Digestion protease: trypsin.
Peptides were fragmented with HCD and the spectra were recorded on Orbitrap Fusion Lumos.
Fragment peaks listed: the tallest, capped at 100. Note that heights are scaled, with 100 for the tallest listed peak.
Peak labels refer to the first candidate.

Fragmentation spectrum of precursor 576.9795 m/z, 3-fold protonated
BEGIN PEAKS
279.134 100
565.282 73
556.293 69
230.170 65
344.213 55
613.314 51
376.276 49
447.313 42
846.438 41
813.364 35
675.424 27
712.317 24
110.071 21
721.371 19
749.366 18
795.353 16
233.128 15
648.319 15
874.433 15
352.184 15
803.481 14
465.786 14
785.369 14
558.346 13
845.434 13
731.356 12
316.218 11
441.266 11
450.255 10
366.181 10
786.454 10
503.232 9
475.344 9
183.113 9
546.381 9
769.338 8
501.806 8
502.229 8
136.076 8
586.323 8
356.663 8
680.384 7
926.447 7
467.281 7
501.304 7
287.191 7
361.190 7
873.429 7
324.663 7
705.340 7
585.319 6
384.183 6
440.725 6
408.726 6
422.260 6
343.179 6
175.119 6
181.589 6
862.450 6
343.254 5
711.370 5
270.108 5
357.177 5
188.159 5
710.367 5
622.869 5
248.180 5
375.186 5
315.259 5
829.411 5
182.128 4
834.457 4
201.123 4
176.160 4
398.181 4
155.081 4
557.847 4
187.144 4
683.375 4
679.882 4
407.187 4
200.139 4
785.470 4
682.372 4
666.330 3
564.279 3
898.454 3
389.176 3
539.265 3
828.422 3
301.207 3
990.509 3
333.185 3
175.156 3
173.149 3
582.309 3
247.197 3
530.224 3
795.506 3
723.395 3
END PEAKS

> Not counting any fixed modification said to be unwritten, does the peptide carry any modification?
Yes, the peptide bears a TMT 6/10/11-plex tag on the N-terminus, oxidation on M4 and a TMT 6/10/11-plex tag on K11.

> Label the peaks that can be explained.
* 376.276 = y1
* 447.313 = y2
* 675.424 = y4
* 803.481 = y5
* 287.191 = b1
* 450.255 = b2
* 565.282 = b3
* 712.317 = b4
* 813.364 = b5
* 926.447 = b6
* 558.346 = y3-H2O
* 785.470 = y5-H2O
* 786.454 = y5-NH3
* 648.319 = b4-CH4SO
* 749.366 = b5-CH4SO
* 795.353 = b5-H2O
* 862.450 = b6-CH4SO
* 990.509 = b7-CH4SO
* 422.260 = a2
* 785.369 = a5
* 898.454 = a6
* 357.177 = internal QVE
* 136.076 = Y immonium
* 230.170 = whole tag

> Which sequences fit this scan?
(+229.16)-GYDM(+15.99)TLQVEAK(+229.16)
Conf.: 0.99